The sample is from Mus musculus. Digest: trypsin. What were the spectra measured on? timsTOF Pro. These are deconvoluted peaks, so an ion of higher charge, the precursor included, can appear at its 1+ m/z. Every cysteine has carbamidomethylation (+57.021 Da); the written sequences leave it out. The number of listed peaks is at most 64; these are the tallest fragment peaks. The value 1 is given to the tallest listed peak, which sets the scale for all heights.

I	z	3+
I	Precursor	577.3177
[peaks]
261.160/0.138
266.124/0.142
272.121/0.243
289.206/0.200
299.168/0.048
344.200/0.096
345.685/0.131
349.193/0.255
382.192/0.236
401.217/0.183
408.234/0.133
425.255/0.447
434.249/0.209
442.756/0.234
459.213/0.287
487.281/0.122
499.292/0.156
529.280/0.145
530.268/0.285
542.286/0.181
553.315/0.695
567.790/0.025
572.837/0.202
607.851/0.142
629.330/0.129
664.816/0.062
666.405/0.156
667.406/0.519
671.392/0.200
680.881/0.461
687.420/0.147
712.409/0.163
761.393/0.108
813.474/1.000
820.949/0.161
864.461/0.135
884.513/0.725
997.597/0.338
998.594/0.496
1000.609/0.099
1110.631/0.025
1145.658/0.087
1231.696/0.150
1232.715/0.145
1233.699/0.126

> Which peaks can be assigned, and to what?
[(261.160, "internal FL"), (266.124, "internal QH"), (272.121, "b3"), (408.234, "y3-NH3"), (425.255, "y3"), (434.249, "y7-NH3^2"), (442.756, "y7^2"), (499.292, "y8^2"), (553.315, "y4"), (572.837, "y9^2"), (666.405, "y5"), (813.474, "y6"), (820.949, "y14-H2O^2"), (884.513, "y7"), (997.597, "y8"), (1231.696, "y10")]

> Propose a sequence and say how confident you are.
1. AEAVQSFLAFIQHLR (confidence 99%)